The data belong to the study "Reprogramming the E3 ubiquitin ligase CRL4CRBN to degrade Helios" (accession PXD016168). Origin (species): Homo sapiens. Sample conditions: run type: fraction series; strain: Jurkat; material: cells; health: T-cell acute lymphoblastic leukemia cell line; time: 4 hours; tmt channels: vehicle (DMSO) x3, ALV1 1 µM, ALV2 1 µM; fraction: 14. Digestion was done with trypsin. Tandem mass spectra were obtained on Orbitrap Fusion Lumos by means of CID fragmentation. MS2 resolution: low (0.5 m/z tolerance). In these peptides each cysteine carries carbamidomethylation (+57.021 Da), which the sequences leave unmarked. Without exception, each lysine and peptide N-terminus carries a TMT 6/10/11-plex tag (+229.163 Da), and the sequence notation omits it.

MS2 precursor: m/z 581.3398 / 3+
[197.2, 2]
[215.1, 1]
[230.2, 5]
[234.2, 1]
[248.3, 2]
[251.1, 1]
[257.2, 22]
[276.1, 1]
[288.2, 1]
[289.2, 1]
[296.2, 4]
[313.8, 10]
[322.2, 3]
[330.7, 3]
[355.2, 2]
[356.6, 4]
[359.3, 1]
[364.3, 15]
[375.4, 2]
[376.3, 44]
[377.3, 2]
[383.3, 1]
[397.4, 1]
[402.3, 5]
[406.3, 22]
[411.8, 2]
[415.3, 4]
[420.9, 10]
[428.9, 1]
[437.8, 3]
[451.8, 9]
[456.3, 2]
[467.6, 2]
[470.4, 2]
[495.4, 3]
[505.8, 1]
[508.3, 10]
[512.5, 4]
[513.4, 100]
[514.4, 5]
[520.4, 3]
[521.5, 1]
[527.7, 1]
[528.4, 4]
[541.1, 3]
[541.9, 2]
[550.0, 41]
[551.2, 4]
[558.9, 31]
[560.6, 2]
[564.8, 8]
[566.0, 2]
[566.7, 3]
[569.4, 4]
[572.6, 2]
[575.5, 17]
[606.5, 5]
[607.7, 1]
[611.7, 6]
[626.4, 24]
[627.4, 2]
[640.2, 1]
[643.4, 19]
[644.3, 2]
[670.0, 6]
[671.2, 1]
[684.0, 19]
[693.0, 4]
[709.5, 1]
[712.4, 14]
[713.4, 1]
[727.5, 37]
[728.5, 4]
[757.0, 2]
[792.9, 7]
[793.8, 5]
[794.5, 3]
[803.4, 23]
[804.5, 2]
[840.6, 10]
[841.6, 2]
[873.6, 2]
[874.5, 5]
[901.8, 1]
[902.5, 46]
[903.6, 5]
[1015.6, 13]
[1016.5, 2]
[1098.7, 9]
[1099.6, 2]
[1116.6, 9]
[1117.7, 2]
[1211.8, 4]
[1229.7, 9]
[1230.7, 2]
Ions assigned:
257.2  y2++
313.8  y3++
364.3  y4++
376.3  y1
377.3  y1 M+1
402.3  b5++
411.8  y5-H2O++
415.3  b2
420.9  y5++
451.8  b6++
495.4  y2-H2O
508.3  b7++
513.4  y2
514.4  y2 M+1
528.4  b3
550.0  b8-H2O++ or y7++
558.9  b8++
575.5  precursor-H2O+++
606.5  b9-H2O++
626.4  y3
627.4  y3 M+1
643.4  b4
644.3  b4 M+1
684.0  b10++
727.5  y4
803.4  b5
804.5  b5 M+1
840.6  y5
841.6  y5 M+1
902.5  b6
903.6  b6 M+1
1015.6  b7
1016.5  b7 M+1
1098.7  b8-H2O
1116.6  b8
1117.7  b8 M+1
1211.8  b9-H2O
1229.7  b9
1230.7  b9 M+1
Best candidate: GQLDCVITLHK
Confidence: 99%
Calculated mass: 1740.9962 Da
Explained intensity: 77%
Bonds covered: 9 of 10
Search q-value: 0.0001
Order taken from the database: G1-Q2